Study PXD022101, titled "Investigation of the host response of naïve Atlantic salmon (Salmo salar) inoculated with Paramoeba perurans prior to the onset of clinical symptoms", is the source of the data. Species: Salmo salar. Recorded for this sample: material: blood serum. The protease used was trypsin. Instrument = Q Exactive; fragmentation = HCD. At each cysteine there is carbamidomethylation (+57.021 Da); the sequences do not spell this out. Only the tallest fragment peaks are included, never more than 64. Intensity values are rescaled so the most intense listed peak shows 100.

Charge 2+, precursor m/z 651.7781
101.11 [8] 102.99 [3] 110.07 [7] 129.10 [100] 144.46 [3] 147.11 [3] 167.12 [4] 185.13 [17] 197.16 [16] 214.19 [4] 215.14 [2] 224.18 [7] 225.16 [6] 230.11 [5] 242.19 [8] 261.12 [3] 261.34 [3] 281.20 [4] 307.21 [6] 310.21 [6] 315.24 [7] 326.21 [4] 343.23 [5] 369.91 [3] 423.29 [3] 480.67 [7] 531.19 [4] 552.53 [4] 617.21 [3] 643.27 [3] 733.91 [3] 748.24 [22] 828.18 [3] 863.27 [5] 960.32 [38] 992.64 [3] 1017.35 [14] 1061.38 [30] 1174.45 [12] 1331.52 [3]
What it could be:
#1 KITPDMMGCVE with a sodium ion in place of a proton (+21.982 Da); the site is not settled, probability 0.90
From protein: Hemopexin (hpxb, A0A1S3MVQ2); Species: Salmo salar; Measured neutral mass: 1301.542 Da
Peaks accounted for: a1 = 101.11, a2 = 214.19, int(IT) = 215.14, b2-H2O = 224.18, b2-NH3 = 225.16, b2 = 242.19, a3 = 315.24, b3-NH3 = 326.21, b3 = 343.23, y5 = 617.21, p-NH3^2+ = 643.27, y6 = 748.24, y7 = 863.27, y8 = 960.32, y9 = 1061.38, y10 = 1174.45